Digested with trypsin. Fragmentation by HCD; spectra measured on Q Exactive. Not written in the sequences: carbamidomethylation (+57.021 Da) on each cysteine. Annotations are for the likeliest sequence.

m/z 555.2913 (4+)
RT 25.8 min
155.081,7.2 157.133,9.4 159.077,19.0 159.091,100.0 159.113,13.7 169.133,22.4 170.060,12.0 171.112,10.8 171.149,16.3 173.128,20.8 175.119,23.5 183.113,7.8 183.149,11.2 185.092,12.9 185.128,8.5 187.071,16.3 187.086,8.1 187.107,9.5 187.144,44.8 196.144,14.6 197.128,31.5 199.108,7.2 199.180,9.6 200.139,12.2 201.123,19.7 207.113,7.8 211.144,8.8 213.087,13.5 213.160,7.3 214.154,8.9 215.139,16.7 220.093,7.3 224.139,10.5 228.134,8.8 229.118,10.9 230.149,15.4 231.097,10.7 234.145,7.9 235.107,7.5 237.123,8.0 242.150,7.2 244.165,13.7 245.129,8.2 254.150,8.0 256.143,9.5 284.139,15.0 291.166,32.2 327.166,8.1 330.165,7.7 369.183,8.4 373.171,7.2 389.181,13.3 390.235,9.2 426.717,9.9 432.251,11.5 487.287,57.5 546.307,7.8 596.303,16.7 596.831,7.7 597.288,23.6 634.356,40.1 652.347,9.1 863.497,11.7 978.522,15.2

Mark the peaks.
y2 +SK (234.145); y3 +G (291.166); y4 +V (390.235); y5 +P (487.287); y6 +F (634.356); y8 +TK (863.497); y8++ (432.251); y9 +D (978.522); y10++ +I (546.307); y11++ +T (596.831); b2 +QL (242.150); y4-NH3++ (187.107); y12-H2O++ (652.347); b2-H2O (224.139); b5-H2O (596.303); b5-NH3 (597.288); a2 (214.154); internal PVG (254.150); internal TID (330.165); internal KED (373.171); imm(W) (159.091)

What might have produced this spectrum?
QLKEDPWETIDTKFPVGSK
Chance of being right: 99%

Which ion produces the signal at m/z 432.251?
The signal at m/z 432.251 is annotated y8++: the last 8 residues (TKFPVGSK), charge 2+.